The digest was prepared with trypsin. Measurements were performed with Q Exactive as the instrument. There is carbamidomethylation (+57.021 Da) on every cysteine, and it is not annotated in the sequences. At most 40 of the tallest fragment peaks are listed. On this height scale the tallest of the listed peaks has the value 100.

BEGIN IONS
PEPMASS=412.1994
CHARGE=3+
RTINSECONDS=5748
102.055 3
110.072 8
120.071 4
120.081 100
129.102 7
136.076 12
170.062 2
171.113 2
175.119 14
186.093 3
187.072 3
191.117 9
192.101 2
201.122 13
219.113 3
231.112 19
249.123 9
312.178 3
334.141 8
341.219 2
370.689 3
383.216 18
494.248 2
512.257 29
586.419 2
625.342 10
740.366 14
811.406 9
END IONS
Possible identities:
#1 EFFADIEAHR	99%
Formula: C56H79N15O17 | Theoretical neutral mass: 1233.5778 Da | Bond coverage: 7 of 9 | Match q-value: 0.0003 | Measured neutral mass: 1233.576 Da | Order not fixed by the main ion series: E1-F3
Marked peaks:
102.055  a1
110.072  Imm-H
120.081  Imm-F
175.119  y1
187.072  AD internal
191.117  FA-CO internal
219.113  FA internal
249.123  a2
312.178  y2
334.141  FAD internal
370.689  y6++
383.216  y3
494.248  y4-H2O
512.257  y4
625.342  y5
740.366  y6
811.406  y7